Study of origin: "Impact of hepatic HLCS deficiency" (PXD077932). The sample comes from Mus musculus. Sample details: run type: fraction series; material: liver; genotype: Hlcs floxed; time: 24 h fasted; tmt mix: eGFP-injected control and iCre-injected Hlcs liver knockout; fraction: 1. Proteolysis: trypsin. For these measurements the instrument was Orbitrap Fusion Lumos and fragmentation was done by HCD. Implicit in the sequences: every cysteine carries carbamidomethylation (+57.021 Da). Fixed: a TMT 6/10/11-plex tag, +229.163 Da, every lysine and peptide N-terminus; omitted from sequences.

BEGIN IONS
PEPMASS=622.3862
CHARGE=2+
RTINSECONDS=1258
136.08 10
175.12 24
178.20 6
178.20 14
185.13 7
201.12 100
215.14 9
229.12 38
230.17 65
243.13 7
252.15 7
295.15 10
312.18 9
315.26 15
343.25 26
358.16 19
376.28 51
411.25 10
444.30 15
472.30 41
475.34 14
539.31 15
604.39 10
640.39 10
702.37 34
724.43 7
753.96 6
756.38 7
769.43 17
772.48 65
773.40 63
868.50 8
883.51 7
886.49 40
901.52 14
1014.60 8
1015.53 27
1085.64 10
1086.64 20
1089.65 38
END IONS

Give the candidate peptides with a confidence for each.
LEPAEVK (firm, 99%)

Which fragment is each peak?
{"230.17": "tag ion", "315.26": "a1+", "343.25": "b1+", "376.28": "y1+", "444.30": "a2+", "472.30": "b2+", "475.34": "y2+", "604.39": "y3+", "640.39": "b4+", "769.43": "b5+", "772.48": "y5+", "868.50": "b6+", "883.51": "y6-H2O+", "901.52": "y6+"}

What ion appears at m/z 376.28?
Ion: y1+. m/z: 376.28. Corresponds to the last residue (K), charge 1+.